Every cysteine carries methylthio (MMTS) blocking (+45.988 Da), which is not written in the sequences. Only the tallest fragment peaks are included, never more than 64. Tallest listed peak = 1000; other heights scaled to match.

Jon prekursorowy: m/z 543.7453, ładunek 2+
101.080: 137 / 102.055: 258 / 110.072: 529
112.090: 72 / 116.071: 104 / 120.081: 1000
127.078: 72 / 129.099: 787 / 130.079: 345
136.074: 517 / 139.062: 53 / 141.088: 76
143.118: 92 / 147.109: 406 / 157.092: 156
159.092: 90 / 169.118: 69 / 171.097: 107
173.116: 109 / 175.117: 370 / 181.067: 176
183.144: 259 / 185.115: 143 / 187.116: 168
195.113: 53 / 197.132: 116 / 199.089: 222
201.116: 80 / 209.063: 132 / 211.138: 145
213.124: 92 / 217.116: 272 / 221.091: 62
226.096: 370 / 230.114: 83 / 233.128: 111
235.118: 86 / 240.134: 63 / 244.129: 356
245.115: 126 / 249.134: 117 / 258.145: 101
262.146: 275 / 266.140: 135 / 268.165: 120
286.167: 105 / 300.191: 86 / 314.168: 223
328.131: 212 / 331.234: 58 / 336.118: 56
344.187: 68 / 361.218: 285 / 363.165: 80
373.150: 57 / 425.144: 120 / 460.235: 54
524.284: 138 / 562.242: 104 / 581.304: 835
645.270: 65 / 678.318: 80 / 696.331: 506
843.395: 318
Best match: ENFDGYVSR
Probability correct: 0.99
Molecular formula: C47H67N13O17
Calculated mass: 1085.4778 Da
Bonds covered: 7 of 8
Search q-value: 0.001
Observed mass: 1085.476 Da
Residues the ladder does not order: E1-N2
Labelled peaks:
- 102.055: a1
- 120.081: imm. F
- 136.074: imm. Y
- 175.117: y1
- 262.146: y2
- 336.118: int DGY
- 344.187: y3-NH3
- 361.218: y3
- 363.165: a3
- 373.150: b3-H2O
- 524.284: y4
- 581.304: y5
- 678.318: y6-H2O
- 696.331: y6
- 843.395: y7

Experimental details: The sample originates from Campylobacter jejuni subsp. jejuni 81116. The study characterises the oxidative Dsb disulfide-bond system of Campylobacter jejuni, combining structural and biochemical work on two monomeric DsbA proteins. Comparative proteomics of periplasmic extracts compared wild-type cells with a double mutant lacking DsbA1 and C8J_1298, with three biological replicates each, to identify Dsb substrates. Conditions of this sample: strain: 81116; genome: CP000814; material: cells; extract: periplasmic proteins (osmotic shock, TCA precipitation); medium: BHI with 5% fetal bovine serum; time: 16-18 h; setting: microaerobic, 37 °C. Digestion: trypsin. Instrument | Q Exactive.